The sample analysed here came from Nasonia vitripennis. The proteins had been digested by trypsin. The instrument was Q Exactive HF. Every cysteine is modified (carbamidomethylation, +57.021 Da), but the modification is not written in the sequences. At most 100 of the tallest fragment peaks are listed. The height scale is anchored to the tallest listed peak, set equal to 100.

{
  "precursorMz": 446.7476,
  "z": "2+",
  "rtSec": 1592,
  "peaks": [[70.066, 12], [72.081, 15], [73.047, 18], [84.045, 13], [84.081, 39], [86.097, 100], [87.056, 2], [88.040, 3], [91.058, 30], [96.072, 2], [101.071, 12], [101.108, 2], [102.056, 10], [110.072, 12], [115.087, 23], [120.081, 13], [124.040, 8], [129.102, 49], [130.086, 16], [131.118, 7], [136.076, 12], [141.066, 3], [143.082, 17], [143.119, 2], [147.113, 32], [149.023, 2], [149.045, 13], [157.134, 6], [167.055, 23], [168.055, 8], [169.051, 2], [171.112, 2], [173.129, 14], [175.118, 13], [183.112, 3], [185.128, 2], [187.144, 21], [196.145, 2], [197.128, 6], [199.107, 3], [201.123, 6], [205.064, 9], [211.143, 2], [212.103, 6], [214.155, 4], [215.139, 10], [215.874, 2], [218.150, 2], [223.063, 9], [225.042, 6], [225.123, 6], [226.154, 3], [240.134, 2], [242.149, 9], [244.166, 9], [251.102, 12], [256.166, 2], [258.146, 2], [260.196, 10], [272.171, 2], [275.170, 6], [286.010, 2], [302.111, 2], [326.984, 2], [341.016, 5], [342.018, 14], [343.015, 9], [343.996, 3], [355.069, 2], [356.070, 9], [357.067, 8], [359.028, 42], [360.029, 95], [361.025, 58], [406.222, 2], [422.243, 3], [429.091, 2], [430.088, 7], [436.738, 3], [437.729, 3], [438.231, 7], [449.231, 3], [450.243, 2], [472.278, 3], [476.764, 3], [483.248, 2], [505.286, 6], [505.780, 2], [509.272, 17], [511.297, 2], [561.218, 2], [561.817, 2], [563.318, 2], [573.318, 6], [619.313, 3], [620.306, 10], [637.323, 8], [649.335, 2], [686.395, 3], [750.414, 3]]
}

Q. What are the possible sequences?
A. AALQSFQK [99%]

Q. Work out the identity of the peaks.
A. y_1 = 147.11; y_2 = 275.17; y_3 = 422.24; y_4 = 509.27; y_5 = 637.32; y_6 = 750.41; b_2 = 143.08; b_3 = 256.17; y_1-H2O = 129.10; y_1-NH3 = 130.09; y_2-NH3 = 258.15; y_5-H2O = 619.31; y_5-NH3 = 620.31; a_2 = 115.09; p-NH3(2+) = 438.23; imm(Q-NH3) = 84.05; imm(K-NH3) = 84.08; imm(L/I) = 86.10; imm(Q) = 101.07; imm(K) = 101.11; imm(F) = 120.08

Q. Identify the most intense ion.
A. m/z 86.097 is due to imm(L/I), that is, the immonium ion of leucine or isoleucine.